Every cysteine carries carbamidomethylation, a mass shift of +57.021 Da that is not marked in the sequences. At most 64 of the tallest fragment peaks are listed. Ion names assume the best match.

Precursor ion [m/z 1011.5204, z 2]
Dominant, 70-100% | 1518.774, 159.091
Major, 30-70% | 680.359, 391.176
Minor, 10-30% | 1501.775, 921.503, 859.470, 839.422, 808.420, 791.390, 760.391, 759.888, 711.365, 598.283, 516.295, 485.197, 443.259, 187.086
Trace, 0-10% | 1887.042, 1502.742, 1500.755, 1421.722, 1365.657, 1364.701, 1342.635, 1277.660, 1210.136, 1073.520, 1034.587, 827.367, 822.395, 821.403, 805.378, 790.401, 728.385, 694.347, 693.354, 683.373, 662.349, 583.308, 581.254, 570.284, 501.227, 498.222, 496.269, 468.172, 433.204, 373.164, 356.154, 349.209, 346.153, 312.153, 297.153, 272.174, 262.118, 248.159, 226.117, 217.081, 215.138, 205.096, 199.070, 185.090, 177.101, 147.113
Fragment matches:
y1 147.11
imm(W) 159.09
a2 177.10
PS internal 185.09
b2-18 187.09
b2 205.10
QP internal 226.12
y2 248.16
y3 349.21
PGSN internal 356.15
b3-18 373.16
b3 391.18
PSFT internal 433.20
PGSNE internal 485.20
y4 496.27
y5 583.31
PGSNEL internal 598.28
y6-18 662.35
y6 680.36
y13^2 711.37
y14^2 759.89
y14^2 isotope 760.39
y7-18 790.40
y7-17 791.39
y7 808.42
y8 921.50
y9 1034.59
y11 1277.66
y12 1364.70
y13 1421.72
y14-18 1500.76
y14 1518.77
Peptide: GFWIPGSNELLQPSFTTK [0.99]
PTMs: none
Calculated monoisotopic mass: 2021.0258 Da
Precursor error: +0.2 ppm
Explained intensity: 72%
Measured neutral mass: 2021.026 Da

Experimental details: Taxonomy: Mytilus edulis. Experimental condition: material: digestive gland mitochondria; extract: phosphoprotein enrichment; treatment: hypoxia-reoxygenation (10 min anoxia, 15 min reoxygenation). Proteins were cut into peptides with trypsin. For these measurements the instrument was Q Exactive.